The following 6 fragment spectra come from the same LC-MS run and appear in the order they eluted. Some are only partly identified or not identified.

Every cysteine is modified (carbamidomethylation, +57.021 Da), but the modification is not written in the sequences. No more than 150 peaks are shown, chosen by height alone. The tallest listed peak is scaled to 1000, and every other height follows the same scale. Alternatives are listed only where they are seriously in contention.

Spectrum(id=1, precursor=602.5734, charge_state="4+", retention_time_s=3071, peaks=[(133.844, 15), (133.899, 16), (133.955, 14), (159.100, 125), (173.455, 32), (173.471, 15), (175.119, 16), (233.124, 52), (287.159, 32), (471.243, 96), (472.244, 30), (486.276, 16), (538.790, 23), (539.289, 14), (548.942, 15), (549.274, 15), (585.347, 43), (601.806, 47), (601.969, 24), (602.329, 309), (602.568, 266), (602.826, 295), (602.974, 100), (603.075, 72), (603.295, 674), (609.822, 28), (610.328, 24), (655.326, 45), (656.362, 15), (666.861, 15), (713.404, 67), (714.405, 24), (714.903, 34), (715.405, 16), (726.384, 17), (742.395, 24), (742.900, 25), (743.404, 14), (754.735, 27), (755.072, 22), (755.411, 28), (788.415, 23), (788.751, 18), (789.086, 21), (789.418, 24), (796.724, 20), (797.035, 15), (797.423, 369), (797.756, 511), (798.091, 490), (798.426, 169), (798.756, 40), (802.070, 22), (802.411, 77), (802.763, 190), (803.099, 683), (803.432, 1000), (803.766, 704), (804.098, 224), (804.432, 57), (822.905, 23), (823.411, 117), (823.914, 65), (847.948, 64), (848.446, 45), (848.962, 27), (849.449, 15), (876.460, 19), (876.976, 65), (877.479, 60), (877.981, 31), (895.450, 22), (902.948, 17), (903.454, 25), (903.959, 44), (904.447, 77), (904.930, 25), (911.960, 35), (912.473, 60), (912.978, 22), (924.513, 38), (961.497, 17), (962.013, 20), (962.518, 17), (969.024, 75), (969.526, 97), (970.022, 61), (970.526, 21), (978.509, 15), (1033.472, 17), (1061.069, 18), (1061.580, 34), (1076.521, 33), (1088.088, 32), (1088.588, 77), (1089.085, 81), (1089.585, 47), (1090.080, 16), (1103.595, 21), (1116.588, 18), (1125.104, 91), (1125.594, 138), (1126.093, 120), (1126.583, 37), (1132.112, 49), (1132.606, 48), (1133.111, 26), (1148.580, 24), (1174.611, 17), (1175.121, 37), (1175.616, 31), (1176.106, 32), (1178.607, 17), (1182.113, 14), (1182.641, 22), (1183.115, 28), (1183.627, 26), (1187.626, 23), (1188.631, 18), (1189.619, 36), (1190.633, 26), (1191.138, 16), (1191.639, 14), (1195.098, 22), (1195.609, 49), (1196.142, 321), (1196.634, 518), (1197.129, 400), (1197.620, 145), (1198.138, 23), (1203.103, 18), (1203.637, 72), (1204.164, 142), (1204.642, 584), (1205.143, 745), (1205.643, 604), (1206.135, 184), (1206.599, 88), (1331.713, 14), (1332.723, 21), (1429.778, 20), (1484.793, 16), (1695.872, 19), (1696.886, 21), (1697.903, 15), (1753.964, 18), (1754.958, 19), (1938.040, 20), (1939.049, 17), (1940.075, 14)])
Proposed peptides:
- DTERFGIVQRLFASADIALER | tentative, 40%
- other | tentative, 60%
Peak identities:
175.119  y1
1205.643  y11
159.100  z1
585.347  z5
1088.088  z19(2+)
1332.723  c11
666.861  c11(2+)
912.473  c16(2+)
969.024  c17(2+)
1061.069  c19(2+)
1125.594  c20(2+)
1190.633  z11+H
602.568  precursor(4+)
912.978  c16(2+)+i
969.526  c17(2+)+i
970.022  c17(2+)+2i
970.526  c17(2+)+3i
1061.580  c19(2+)+i
1088.588  z19(2+)+i
1089.085  z19(2+)+2i
1089.585  z19(2+)+3i
1126.093  c20(2+)+i
1191.639  z11+H+i

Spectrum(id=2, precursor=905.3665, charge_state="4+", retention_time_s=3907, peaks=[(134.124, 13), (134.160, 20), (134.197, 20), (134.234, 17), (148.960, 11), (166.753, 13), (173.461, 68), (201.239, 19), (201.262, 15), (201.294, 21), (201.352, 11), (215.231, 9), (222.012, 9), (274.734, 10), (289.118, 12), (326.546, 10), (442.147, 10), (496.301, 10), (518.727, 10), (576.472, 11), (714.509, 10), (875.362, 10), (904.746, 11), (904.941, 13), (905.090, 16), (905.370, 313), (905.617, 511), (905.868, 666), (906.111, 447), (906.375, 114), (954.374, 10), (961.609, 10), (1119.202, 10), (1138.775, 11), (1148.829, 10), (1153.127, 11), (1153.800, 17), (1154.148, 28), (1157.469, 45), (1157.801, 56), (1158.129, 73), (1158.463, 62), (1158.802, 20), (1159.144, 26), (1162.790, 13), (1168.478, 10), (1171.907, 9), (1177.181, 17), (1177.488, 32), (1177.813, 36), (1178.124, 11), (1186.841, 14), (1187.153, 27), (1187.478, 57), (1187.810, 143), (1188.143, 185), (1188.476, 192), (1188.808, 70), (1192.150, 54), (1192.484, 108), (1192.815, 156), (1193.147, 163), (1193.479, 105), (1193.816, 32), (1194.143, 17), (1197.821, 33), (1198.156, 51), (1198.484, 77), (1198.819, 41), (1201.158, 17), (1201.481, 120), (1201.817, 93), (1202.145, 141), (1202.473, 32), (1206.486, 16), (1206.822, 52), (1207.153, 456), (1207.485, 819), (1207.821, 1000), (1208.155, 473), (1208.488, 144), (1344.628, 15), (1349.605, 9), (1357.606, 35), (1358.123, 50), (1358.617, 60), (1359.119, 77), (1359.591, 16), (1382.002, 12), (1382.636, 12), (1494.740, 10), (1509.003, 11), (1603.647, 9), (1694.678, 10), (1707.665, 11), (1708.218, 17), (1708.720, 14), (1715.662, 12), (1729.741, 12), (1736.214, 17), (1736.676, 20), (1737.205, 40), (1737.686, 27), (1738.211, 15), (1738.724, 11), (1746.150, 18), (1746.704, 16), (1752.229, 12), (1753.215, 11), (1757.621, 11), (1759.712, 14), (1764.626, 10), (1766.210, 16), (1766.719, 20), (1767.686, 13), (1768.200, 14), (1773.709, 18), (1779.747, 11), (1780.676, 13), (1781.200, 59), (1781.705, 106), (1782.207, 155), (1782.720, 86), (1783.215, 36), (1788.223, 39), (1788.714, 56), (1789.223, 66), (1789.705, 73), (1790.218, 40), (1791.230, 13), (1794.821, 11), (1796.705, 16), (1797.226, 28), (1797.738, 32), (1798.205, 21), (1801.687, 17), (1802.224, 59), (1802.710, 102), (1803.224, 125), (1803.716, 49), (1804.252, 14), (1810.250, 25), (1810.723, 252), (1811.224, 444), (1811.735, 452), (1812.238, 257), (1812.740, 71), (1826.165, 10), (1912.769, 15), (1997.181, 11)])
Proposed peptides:
- EACDMGPCTTAWFYSDWSSKCSAECGTGIQR | tentative, 60%
- other | tentative, 40%
Peak identities:
1912.769  z17
1737.205  z30(2+)
1707.665  c14
905.370  precursor(4+)
1206.822  precursor(3+)
905.617  precursor(4+)+i
905.868  precursor(4+)+2i
906.111  precursor(4+)+3i

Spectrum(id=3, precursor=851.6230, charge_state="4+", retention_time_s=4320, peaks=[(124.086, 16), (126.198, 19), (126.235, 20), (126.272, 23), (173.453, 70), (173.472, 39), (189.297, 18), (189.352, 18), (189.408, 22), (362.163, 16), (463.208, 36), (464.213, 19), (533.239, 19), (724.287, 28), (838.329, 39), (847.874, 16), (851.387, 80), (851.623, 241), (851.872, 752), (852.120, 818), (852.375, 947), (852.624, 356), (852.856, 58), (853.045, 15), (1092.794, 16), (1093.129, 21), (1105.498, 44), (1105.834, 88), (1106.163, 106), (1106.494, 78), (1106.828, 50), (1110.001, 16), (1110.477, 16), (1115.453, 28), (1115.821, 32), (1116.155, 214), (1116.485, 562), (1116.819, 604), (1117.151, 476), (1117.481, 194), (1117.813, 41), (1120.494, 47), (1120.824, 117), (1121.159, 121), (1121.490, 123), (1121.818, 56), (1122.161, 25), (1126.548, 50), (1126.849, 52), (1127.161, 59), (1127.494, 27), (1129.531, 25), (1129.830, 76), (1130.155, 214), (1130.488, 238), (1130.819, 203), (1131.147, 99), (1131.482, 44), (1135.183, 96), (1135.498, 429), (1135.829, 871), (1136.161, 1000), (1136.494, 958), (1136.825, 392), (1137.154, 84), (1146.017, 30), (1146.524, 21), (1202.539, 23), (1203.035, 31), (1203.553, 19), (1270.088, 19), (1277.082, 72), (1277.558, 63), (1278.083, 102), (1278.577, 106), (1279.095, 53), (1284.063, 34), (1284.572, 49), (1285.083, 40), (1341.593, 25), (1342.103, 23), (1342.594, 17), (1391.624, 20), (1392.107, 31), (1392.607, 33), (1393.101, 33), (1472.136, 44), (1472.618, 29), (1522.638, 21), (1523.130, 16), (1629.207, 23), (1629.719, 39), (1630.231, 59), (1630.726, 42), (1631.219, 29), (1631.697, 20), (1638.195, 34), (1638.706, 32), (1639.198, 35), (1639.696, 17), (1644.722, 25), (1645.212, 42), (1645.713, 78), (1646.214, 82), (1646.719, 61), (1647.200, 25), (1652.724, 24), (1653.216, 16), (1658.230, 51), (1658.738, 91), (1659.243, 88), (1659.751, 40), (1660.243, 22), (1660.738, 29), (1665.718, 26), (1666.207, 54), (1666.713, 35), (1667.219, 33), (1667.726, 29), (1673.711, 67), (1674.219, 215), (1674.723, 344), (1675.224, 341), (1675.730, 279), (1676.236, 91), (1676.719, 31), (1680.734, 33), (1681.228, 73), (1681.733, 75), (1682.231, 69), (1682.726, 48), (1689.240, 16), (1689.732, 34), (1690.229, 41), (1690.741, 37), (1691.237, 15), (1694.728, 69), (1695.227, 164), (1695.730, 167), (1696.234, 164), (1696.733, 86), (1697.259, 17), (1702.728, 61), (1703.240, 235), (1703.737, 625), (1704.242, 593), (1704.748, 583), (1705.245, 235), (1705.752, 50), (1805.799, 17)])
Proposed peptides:
- ERASACPLCQAELNM(+15.99)GSRGPANYNTCTACK | good, 90%
Matched intensity: 17%
Backbone bonds with an ion: 9 of 29
Peak identities:
362.163  z3
463.208  z4
724.287  z6
838.329  z7
1115.453  z9
1472.618  z26(2+)
1110.001  c20(2+)
1202.539  c22(2+)
1284.063  c23(2+)
1391.624  c25(2+)
851.623  precursor(4+)
464.213  z4+i
851.872  precursor(4+)+i
852.120  precursor(4+)+2i
852.375  precursor(4+)+3i
1203.035  c22(2+)+i
1284.572  c23(2+)+i
1285.083  c23(2+)+2i

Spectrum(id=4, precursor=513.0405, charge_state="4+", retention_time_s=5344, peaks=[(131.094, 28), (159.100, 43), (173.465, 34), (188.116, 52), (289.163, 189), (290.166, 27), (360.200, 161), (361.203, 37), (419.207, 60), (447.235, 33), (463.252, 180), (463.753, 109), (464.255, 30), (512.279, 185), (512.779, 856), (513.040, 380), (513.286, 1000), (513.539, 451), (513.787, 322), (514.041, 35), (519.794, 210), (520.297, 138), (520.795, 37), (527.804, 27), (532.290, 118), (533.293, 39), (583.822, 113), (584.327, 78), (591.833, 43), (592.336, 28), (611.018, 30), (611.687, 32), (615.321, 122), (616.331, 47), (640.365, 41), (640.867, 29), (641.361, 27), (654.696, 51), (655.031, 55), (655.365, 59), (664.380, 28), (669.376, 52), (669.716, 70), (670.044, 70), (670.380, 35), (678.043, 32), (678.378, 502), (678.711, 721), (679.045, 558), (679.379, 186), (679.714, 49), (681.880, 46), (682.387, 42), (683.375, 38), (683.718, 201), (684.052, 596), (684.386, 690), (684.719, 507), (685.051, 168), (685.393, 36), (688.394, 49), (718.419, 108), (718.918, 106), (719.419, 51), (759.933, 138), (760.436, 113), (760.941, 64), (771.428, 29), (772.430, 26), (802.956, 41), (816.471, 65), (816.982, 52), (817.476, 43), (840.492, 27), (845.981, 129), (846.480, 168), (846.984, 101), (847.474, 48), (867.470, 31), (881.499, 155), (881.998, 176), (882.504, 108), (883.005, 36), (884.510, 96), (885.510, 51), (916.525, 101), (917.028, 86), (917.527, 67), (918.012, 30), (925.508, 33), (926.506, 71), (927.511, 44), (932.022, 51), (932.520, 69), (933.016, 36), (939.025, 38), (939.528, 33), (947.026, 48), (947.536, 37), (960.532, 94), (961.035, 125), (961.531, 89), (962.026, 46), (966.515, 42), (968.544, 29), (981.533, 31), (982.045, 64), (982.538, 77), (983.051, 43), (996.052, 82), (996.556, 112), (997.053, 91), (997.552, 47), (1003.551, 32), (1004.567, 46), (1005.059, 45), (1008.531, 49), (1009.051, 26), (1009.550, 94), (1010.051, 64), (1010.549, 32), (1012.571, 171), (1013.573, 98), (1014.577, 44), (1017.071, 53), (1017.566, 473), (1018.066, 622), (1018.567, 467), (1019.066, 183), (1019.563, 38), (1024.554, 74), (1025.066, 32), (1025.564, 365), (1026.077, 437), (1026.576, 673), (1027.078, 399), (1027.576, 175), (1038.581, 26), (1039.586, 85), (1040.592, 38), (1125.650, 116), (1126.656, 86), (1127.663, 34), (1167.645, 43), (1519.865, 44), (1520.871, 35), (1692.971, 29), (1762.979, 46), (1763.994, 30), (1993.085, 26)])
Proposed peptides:
- AMAQLRVPQLGPRAPSATGK | firm, 99%
Matched intensity: 29%
Backbone bonds with an ion: 15 of 19
Peak identities:
131.094  z1
188.116  z2
289.163  z3
360.200  z4
447.235  z5
615.321  z7
771.428  z8
925.508  z10
463.252  z10(2+)
1038.581  z11
519.794  z11(2+)
583.822  z12(2+)
759.933  z15(2+)
816.471  z16(2+)
611.018  z18(3+)
981.533  z19(2+)
654.696  z19(3+)
419.207  c4
532.290  c5
688.394  c6
884.510  c8
1125.650  c10
640.365  c12(2+)
718.419  c13(2+)
845.981  c16(2+)
881.499  c17(2+)
932.022  c18(2+)
960.532  c19(2+)
616.331  z7+H
772.430  z8+H
926.506  z10+H
1039.586  z11+H
1167.645  z12+H
1519.865  z15+H
513.040  precursor(4+)
683.718  precursor(3+)
1025.066  precursor(2+)
290.166  z3+i
361.203  z4+i
463.753  z10(2+)+i
464.255  z10(2+)+2i
520.297  z11(2+)+i
520.795  z11(2+)+2i
533.293  c5+i
584.327  z12(2+)+i
640.867  c12(2+)+i
655.031  z19(3+)+i
655.365  z19(3+)+2i
718.918  c13(2+)+i
719.419  c13(2+)+2i
760.436  z15(2+)+i
760.941  z15(2+)+2i
846.480  c16(2+)+i
846.984  c16(2+)+2i
881.998  c17(2+)+i
882.504  c17(2+)+2i
883.005  c17(2+)+3i
885.510  c8+i
927.511  z10+H+i
932.520  c18(2+)+i
933.016  c18(2+)+2i
961.035  c19(2+)+i
961.531  c19(2+)+2i
962.026  c19(2+)+3i
1040.592  z11+H+i
1126.656  c10+i
1127.663  c10+2i
1520.871  z15+H+i

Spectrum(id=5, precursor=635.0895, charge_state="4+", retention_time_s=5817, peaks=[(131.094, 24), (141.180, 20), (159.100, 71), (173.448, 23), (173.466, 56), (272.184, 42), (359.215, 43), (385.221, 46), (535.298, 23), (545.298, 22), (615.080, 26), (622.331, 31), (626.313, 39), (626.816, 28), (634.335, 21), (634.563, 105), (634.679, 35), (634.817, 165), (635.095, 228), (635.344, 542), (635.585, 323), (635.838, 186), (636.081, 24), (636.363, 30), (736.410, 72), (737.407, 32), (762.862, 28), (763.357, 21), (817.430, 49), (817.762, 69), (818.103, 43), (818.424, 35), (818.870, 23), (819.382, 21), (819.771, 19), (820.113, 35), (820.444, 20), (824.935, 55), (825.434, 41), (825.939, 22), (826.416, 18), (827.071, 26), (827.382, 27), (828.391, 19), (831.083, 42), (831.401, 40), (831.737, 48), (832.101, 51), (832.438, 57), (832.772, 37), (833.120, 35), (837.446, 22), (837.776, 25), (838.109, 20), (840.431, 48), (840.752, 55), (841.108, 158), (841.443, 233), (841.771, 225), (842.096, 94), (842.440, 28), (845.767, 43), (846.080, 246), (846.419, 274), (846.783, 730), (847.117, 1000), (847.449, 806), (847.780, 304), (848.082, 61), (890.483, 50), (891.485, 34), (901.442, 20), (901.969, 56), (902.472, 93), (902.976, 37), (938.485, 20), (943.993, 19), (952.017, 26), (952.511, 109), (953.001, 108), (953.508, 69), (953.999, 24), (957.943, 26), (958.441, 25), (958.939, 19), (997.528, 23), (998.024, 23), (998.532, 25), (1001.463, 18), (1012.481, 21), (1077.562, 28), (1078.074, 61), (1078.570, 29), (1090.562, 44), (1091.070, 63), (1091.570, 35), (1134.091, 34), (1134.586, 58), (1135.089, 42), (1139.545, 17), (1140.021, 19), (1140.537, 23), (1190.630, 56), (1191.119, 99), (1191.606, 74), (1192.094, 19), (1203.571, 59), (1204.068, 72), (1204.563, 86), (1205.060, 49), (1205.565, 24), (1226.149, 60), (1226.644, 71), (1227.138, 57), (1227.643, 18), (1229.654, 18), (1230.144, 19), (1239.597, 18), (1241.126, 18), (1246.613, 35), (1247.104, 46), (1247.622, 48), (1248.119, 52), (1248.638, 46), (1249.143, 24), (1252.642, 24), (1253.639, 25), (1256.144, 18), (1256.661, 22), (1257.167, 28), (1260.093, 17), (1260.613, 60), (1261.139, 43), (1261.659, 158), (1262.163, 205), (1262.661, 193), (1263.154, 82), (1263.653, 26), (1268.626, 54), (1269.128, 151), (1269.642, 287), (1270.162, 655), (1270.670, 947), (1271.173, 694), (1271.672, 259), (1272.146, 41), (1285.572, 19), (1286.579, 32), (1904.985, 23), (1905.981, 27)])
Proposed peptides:
- AAPQLHTGPQPPGSLSSRPPWSLR | good, 90%
Matched intensity: 11%
Backbone bonds with an ion: 9 of 23
Peak identities:
159.100  z1
272.184  z2
359.215  z3
545.298  z4
824.935  z15(2+)
901.969  z17(2+)
952.511  z18(2+)
1077.562  z20(2+)
817.430  z23(3+)
385.221  c4
736.410  c7
890.483  c9
997.528  c20(2+)
1090.562  c21(2+)
1134.091  c22(2+)
1190.630  c23(2+)
1904.985  z18+H
737.407  c7+i
817.762  z23(3+)+i
818.103  z23(3+)+2i
825.434  z15(2+)+i
825.939  z15(2+)+2i
891.485  c9+i
902.472  z17(2+)+i
902.976  z17(2+)+2i
998.024  c20(2+)+i
998.532  c20(2+)+2i
1091.070  c21(2+)+i
1091.570  c21(2+)+2i
1134.586  c22(2+)+i
1135.089  c22(2+)+2i
1905.981  z18+H+i

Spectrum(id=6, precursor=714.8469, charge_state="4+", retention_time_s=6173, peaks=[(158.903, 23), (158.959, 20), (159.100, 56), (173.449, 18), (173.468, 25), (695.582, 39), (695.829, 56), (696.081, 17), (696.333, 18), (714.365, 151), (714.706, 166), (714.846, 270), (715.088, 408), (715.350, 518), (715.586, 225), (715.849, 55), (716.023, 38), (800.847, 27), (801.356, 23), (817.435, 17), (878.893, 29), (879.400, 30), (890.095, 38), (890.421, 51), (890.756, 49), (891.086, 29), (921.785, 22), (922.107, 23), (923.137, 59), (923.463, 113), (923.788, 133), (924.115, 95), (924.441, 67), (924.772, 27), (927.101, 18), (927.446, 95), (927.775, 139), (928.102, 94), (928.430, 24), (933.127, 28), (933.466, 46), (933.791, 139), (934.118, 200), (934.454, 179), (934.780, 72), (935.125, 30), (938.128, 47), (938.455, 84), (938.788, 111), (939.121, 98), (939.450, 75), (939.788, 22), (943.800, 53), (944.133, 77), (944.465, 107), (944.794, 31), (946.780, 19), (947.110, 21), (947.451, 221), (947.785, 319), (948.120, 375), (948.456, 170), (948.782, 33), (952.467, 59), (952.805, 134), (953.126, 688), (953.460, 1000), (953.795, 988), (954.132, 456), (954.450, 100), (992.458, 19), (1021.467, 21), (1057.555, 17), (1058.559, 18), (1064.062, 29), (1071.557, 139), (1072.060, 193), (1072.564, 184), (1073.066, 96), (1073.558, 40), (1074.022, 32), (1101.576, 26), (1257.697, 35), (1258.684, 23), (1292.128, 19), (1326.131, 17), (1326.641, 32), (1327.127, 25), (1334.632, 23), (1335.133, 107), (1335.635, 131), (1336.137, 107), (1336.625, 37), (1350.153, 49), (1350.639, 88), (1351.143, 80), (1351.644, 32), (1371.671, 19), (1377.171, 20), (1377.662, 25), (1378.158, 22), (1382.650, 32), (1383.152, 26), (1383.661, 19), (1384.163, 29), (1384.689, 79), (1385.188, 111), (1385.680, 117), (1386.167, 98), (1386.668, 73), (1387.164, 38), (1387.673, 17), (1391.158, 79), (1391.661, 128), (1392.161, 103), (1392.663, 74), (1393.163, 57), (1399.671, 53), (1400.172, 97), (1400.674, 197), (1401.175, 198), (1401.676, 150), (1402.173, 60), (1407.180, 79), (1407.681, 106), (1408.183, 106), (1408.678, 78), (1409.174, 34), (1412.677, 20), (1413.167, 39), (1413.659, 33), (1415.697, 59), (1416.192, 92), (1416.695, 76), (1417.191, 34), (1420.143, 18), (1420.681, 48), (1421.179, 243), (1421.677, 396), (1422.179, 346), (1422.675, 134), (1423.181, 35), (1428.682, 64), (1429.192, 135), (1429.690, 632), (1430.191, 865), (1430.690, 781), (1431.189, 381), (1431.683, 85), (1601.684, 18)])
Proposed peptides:
- ATSGSSLPVGINRQDFDVECYTQRR | good, 90%
Matched intensity: 5%
Backbone bonds with an ion: 6 of 24
Peak identities:
159.100  z1
800.847  z12(2+)
878.893  z13(2+)
992.458  z15(2+)
1334.632  z23(2+)
890.095  z23(3+)
817.435  c9
1101.576  c12
1257.697  c13
1350.153  c24(2+)
714.846  precursor(4+)
1428.682  precursor(2+)
801.356  z12(2+)+i
879.400  z13(2+)+i
890.421  z23(3+)+i
890.756  z23(3+)+2i
891.086  z23(3+)+3i
1429.192  precursor(2+)+i

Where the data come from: Organism of origin: Mus musculus. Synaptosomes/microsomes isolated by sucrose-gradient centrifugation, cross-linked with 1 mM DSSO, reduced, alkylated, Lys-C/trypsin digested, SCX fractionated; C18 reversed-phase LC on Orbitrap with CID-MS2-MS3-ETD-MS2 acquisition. The sample: run type: fraction series; strain: C57BL/6; material: hippocampus; extract: synaptosome fraction; treatment: DSSO cross-linking; fraction: SCX fraction 17. Peptides were produced with trypsin as the protease. Spectra were recorded on LTQ Orbitrap Elite using ETD fragmentation.